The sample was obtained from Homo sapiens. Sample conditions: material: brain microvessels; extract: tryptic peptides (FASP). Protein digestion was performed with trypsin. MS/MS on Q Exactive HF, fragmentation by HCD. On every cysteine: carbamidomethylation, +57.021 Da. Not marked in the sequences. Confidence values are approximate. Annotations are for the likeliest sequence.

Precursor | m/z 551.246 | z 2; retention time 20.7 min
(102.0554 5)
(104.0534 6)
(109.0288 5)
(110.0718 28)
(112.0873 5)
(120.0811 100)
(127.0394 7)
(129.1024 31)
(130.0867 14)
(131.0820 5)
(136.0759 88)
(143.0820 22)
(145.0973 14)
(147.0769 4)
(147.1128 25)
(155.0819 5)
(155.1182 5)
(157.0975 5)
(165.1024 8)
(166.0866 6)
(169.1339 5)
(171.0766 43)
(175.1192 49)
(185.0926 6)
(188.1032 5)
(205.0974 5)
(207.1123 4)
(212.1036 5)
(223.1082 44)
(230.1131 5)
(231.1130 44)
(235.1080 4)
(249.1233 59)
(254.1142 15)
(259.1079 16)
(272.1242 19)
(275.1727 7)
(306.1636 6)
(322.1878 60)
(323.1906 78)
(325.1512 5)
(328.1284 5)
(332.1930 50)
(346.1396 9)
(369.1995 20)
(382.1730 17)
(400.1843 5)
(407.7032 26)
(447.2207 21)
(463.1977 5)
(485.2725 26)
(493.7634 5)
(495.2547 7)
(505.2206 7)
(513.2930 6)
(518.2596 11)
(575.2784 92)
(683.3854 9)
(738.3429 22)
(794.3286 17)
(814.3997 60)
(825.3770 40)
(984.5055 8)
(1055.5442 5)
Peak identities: 147.11 y1, 275.17 y3, 332.19 y4, 447.22 y5, 518.26 y6, 575.28 y7, 738.34 y8, 825.38 y9, 129.10 y1-H2O, 130.09 y1-NH3, 259.11 b2-H2O, 346.14 b3-H2O, 102.06 a1, 249.12 a2, 207.11 internal FS-CO, 235.11 internal FS, 120.08 imm(F), 136.08 imm(Y)
Matches:
* EFSYGADGGAK (near certain)
Elemental formula: C48H68N12O18; Share of listed intensity explained: 44%; Source protein: Atlastin-1 (ATL1, Q8WXF7); Residues: 224-234; Taxon: Homo sapiens; Precursor neutral mass: 1100.477 Da; Order not fixed by the main ion series: E1-F2, G9-A10